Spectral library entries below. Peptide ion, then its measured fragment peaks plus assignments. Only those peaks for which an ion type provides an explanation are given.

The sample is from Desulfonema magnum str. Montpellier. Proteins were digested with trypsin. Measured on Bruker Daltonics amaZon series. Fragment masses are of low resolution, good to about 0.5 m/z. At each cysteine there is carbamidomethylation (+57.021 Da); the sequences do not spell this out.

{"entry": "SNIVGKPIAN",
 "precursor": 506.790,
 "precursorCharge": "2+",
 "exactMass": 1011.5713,
 "ms2": {"880.51": [13, "b9"], "811.49": [20, "y8"], "809.56": [5, "b8"], "792.61": [4, "b8-NH3"], "698.45": [58, "y7"], "599.38": [100, "y6"], "542.38": [12, "y5"], "454.23": [2, "b5-NH3"], "414.26": [78, "y4 or b4"], "397.24": [11, "b4-NH3 or y4-NH3"], "315.09": [35, "b3"], "204.00": [4, "y2"], "201.92": [17, "b2"], "133.08": [2, "y1"]}}
ID confidence: 99%